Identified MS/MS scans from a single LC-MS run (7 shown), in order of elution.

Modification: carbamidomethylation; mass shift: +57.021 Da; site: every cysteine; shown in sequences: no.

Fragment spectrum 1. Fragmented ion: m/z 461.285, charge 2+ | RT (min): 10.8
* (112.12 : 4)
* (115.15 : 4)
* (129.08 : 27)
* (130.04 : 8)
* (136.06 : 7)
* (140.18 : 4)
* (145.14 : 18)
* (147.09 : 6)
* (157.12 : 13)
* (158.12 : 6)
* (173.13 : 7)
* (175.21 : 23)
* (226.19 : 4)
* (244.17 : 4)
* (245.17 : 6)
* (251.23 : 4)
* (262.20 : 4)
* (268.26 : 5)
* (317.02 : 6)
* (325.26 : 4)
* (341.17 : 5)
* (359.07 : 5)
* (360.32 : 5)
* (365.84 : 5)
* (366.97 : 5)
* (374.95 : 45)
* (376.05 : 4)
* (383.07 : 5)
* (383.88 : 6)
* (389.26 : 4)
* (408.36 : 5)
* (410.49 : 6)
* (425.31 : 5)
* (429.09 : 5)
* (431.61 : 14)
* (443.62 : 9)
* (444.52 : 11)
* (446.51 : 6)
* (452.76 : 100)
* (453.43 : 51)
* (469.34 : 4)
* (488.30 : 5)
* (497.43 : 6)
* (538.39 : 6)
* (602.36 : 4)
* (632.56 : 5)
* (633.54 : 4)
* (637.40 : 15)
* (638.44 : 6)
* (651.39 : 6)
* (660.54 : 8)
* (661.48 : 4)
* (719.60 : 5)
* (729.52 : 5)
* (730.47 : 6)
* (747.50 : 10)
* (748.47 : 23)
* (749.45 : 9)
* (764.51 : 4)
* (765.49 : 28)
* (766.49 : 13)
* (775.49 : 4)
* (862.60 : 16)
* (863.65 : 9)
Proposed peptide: RKVIYSR - 0.99
Mods: none
Chemical formula: C41H72N14O10
Calculated monoisotopic mass: 920.5556 Da
Bonds covered: 6 of 6
Taxon: Exaiptasia diaphana
Order taken from the database: none
Peak assignments: precursor-H2O 2+ 452.76 | y6 765.49 | a1 129.08 | y1 175.21 | y6-NH3 748.47 | y5 637.40 | y1-H2O 157.12 | y6 M+1 766.49 | b6 747.50 | y6-NH3 M+1 749.45 | b5 660.54 | immonium Y 136.06 | y5 M+1 638.44 | y4 538.39 | b4 497.43 | b6-NH3 730.47 | y2-NH3 245.17 | b2-NH3 268.26 | b6-H2O 729.52 | y3 425.31 | y2 262.20 | y2-H2O 244.17

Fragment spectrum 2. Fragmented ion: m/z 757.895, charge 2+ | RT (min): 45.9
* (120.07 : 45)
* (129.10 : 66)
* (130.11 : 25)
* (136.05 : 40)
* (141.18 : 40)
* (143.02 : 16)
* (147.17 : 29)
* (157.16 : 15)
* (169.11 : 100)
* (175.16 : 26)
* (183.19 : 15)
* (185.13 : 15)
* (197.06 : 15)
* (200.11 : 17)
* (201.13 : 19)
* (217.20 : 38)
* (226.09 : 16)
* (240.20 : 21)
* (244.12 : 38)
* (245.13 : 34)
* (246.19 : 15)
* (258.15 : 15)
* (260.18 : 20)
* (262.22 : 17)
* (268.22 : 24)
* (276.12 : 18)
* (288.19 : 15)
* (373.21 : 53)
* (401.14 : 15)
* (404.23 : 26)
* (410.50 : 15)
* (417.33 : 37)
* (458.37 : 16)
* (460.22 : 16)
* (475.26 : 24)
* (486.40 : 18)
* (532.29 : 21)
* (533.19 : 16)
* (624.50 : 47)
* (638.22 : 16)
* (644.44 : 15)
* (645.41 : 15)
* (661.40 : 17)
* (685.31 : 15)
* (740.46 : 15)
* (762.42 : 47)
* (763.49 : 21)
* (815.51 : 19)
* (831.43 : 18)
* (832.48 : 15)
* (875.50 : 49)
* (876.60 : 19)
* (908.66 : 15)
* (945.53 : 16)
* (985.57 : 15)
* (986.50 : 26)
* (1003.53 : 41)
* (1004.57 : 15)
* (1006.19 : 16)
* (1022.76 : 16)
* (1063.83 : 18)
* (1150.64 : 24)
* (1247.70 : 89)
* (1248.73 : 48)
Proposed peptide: APVPFQITEDGNVK - 0.99
Mods: none
Chemical formula: C68H107N17O22
Calculated monoisotopic mass: 1513.7777 Da
Bonds covered: 11 of 13
Taxon: Exaiptasia diaphana
Order taken from the database: A1-P2, G11-N12
Peak assignments: b2 169.11 | y11 1247.70 | y1-H2O 129.10 | y8 875.50 | y11 M+1 1248.73 | y7 762.42 | y11 2+ 624.50 | immonium F 120.07 | y9 1003.53 | a2 141.18 | y4 417.33 | y1 147.17 | y9-NH3 986.50 | b3 268.22 | y10 1150.64 | a3 240.20 | y5 532.29 | y7 M+1 763.49 | y8 M+1 876.60 | y6 661.40 | y9 M+1 1004.57 | y2 246.19 | y9-H2O 985.57 | y6-NH3 644.44

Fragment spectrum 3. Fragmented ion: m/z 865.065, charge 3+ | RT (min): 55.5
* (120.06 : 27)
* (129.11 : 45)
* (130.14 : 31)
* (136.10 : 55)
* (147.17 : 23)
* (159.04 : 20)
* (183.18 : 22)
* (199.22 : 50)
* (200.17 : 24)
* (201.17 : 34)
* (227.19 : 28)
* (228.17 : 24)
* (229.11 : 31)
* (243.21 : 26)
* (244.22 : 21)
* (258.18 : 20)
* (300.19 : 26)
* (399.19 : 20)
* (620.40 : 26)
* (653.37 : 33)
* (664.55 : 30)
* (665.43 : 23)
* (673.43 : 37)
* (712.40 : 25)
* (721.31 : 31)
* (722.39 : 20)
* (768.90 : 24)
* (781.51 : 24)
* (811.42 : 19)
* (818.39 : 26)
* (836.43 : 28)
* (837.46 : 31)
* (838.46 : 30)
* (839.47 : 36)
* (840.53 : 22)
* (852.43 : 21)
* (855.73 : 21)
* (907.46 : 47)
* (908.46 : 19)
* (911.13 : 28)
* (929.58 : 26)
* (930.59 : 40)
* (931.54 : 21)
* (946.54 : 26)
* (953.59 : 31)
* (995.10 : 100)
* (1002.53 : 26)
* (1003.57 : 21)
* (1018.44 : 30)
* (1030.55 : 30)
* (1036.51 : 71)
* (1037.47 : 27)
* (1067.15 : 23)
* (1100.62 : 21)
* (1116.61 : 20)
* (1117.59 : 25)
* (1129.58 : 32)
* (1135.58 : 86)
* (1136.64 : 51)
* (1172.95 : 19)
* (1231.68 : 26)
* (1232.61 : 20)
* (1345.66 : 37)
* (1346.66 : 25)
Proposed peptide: MTVAHLWYDNNIVEADTSEEQK - 0.99
Mods: none
Chemical formula: C112H169N29O40S
Calculated monoisotopic mass: 2592.1802 Da
Bonds covered: 12 of 21
Order taken from the database: M1-L6, S18-Q21
Peak assignments: y10 1135.58 | y9 1036.51 | immonium Y 136.10 | y10 M+1 1136.64 | y8 907.46 | y1-H2O 129.11 | b11 1345.66 | b11 2+ 673.43 | b7 839.47 | b6 653.37 | y6 721.31 | b11-H2O 2+ 664.55 | y9-H2O or y17-H2O 2+ 1018.44 | y7 836.43 | y9 M+1 1037.47 | y7-H2O 818.39 | b10 or y21 2+ 1231.68 | b8 1002.53 | y5 620.40 | b9 1117.59 | b11 M+1 1346.66 | y1 147.17 | b7 M+1 840.53 | b8 M+1 1003.57 | immonium W 159.04 | y2-NH3 258.18 | y8 M+1 908.46

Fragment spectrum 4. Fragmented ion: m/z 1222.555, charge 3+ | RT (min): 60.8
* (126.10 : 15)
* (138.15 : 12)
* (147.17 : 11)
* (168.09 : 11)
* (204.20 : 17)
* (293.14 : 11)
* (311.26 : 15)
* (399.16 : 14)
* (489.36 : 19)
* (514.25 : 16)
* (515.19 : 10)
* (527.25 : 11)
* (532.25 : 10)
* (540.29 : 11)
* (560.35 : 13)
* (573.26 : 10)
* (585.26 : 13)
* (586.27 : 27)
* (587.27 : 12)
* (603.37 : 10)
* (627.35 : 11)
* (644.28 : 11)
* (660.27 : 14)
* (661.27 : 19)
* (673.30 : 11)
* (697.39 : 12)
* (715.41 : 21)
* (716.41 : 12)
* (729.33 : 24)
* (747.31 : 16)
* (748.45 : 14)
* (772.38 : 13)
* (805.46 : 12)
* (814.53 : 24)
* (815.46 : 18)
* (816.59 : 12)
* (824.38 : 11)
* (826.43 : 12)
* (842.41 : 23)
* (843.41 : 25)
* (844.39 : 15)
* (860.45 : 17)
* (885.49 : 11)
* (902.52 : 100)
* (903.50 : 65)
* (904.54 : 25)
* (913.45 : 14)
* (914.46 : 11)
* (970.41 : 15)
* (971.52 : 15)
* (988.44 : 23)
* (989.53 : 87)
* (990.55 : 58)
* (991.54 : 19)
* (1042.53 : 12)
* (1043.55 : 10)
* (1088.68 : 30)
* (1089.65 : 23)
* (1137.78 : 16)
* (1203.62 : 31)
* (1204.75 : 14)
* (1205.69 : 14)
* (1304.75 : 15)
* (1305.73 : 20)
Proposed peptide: DATEDAGSLQPSTTEGAAVVECTATDVSPGSTAGDVAK - 0.90
Mods: only the fixed ones
Chemical formula: C148H241N41O65S
Calculated monoisotopic mass: 3664.6534 Da
Bonds covered: 17 of 37
Order taken from the database: D1-D5, P11-A24, G34-A37
Peak assignments: y10 902.52 | y11 989.53 | y10 M+1 903.50 | y11 M+1 990.55 | y13 1203.62 | y12 1088.68 | b8-H2O 729.33 | y12 M+1 1089.65 | b10 988.44 | b9-H2O 842.41 | y7 661.27 | y5 489.36 | b9 860.45 | b8 747.31 | b5-H2O 514.25 | y14 1304.75 | b10-H2O 970.41 | b4-H2O 399.16 | y13 M+1 1204.75 | b7 660.27 | y8 748.45 | y6 560.35 | b6-H2O 585.26 | y9 805.46 | y10-NH3 885.49 | y1 147.17 | b5 532.25 | b6 603.37

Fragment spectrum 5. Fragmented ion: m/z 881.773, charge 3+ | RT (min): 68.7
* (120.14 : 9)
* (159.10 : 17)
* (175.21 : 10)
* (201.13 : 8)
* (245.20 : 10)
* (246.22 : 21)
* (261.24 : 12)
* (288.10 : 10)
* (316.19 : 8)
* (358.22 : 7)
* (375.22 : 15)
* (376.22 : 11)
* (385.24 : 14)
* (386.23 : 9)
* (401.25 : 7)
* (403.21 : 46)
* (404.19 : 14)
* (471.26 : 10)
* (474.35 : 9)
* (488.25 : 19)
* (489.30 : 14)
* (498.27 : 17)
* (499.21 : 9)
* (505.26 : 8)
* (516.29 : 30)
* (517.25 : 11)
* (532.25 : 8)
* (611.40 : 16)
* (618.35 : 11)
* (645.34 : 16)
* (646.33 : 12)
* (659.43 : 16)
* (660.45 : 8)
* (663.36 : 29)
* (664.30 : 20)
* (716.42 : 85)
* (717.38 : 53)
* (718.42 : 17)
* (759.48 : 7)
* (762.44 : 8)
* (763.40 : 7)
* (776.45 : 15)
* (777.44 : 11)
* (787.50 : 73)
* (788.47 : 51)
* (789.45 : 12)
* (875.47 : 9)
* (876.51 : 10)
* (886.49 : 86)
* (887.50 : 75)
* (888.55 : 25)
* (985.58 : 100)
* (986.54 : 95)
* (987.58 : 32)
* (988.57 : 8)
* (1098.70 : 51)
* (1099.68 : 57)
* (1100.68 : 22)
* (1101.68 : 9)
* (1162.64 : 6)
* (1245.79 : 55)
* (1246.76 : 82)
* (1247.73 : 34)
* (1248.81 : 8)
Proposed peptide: ELQEYFGQFGELTDVYIPKPNR - 0.90
Mods: none
Chemical formula: C122H179N29O37
Calculated monoisotopic mass: 2642.3017 Da
Bonds covered: 3 of 21
Taxon: Exaiptasia diaphana
Order taken from the database: E1-Y5, F6-I17, P18-N21
Peak assignments: b5 663.36 | y5 611.40 | b5-H2O 645.34 | y1 175.21 | immonium F 120.14

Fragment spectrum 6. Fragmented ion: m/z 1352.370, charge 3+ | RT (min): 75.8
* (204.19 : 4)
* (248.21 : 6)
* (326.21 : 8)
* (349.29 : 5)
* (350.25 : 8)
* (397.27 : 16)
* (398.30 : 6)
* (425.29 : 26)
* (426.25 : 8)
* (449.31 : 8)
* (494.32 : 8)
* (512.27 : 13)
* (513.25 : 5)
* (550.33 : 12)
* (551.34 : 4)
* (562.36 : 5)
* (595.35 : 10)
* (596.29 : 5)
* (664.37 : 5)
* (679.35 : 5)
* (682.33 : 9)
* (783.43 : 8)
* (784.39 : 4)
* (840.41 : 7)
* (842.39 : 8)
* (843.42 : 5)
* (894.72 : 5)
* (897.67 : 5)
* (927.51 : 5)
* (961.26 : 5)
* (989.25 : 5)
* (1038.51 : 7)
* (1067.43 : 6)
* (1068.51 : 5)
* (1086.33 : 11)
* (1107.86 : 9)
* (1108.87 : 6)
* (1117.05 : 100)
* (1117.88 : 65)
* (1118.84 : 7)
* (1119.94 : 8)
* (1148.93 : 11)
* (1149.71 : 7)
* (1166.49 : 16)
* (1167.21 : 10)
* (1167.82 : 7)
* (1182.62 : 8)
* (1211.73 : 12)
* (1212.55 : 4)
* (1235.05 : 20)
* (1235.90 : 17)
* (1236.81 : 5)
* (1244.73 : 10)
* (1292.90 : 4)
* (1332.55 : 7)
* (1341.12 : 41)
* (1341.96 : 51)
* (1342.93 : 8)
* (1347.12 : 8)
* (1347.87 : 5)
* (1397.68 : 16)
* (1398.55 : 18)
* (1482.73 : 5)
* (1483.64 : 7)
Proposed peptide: [-17.0265]-QVDVSTSTGSFGILPDHVPTLQTIRPGILTVYEGGSTTK - 0.90
Mods: cyclisation to pyroglutamate on the N-terminus
Chemical formula: C180H288N46O60
Calculated monoisotopic mass: 4054.0899 Da
Bonds covered: 14 of 38
Taxon: Exaiptasia diaphana
Order taken from the database: Q1-D3, T6-I13, P15-D16, P19-T23, I24-V31, G34-S36, T38-K39
Peak assignments: y21 2+ 1117.05 | y25 2+ 1341.12 | b4 425.29 | y23 2+ 1235.05 | a4 397.27 | y26 2+ 1397.68 | y22 2+ 1166.49 | b5 512.27 | y6 550.33 | b13-H2O 1244.73 | b6-H2O 595.35 | y21-H2O 2+ 1107.86 | b7-H2O 682.33 | y8 842.39 | b5-H2O 494.32 | b23 2+ 1182.62 | b3 326.21 | b4 M+1 426.25 | b8-H2O 783.43 | b9-H2O 840.41 | y2 248.21 | y7 679.35 | b5 M+1 513.25 | y8 M+1 843.42 | y3 349.29 | b10-H2O 927.51 | y6 M+1 551.34

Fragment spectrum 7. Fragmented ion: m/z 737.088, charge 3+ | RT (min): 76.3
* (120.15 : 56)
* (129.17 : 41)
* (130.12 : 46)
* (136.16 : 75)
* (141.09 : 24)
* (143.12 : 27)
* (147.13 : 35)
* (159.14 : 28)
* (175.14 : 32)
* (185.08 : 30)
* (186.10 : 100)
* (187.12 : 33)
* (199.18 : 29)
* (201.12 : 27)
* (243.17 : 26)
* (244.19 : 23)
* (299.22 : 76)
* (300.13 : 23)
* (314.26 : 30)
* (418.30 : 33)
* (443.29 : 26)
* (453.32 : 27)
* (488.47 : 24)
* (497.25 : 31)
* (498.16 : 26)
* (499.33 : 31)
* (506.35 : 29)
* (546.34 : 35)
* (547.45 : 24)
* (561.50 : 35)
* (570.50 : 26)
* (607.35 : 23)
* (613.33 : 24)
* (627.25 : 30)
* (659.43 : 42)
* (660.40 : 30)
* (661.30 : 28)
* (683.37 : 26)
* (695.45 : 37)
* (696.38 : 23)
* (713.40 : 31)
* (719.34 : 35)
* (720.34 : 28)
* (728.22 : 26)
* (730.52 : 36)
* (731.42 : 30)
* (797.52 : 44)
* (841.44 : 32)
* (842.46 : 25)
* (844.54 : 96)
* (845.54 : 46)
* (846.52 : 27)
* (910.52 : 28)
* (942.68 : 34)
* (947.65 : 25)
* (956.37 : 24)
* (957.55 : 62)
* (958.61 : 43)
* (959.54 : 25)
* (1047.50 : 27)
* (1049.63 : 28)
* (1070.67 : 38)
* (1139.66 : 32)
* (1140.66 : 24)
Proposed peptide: LM[+15.9949]LLQQTIIFVSREAFRK - 0.90
Mods: oxidation on M2
Chemical formula: C101H169N27O26S
Calculated monoisotopic mass: 2208.2453 Da
Bonds covered: 4 of 17
Taxon: Exaiptasia diaphana
Order taken from the database: L1-T7, F10-R17
Peak assignments: b7 844.54 | b8 957.55 | immonium F 120.15 | b7 M+1 845.54 | b8 M+1 958.61 | y1-H2O 129.17 | b9 1070.67 | y1 147.13 | y10 3+ 418.30 | y9 1139.66 | y10 2+ 627.25 | y9 2+ 570.50 | b2-H2O 243.17 | y11 2+ 683.37 | y9 M+1 1140.66

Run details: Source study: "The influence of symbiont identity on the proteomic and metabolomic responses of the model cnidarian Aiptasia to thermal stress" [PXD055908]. The analysed material came from Exaiptasia diaphana. Conditions of this sample: material: host tissue fraction (symbionts removed). Protein digestion was performed with trypsin. MS/MS on Orbitrap Fusion Lumos, fragmentation by HCD. Low-resolution MS/MS; allow 0.5 m/z on fragment masses.